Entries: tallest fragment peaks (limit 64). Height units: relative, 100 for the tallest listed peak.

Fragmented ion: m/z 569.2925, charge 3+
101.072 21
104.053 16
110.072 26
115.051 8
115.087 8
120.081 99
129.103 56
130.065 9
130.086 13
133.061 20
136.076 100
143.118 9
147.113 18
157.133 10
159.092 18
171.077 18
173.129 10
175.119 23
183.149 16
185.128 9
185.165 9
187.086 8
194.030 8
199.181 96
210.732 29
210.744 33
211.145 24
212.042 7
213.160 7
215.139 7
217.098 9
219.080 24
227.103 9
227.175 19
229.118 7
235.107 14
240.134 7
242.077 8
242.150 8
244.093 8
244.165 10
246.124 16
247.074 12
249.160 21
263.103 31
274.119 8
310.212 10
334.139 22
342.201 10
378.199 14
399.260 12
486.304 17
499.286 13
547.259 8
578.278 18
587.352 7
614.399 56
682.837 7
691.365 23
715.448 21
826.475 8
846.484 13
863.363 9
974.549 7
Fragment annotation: 147.113 is y1 +K, 614.399 is y5, 715.448 is y6 +T, 846.484 is y7 +M, 974.549 is y8 +Q, 682.837 is y12++, 227.175 is b2 +LI, 342.201 is b3 +D, 129.103 is y1-H2O, 130.086 is y1-NH3, 199.181 is a2, 101.072 is imm Q, 104.053 is imm M
Assignment: LIDMGSDQMTPTIRK
Probability correct: 99%
Could also be: -
Mods: none
Molecular formula: C71H124N20O24S2
Calculated mass: 1704.8539 Da
Observed mass: 1704.856 Da
Cleavage: one end was not made by the enzyme
Order taken from the database: M4-D7, P11-R14

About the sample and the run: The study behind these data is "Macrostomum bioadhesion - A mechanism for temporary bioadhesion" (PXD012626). The biological source of the sample is Macrostomum lignano. Conditions of this sample: strain: DV1. Proteolytic enzyme: trypsin. Setup: Q Exactive, HCD.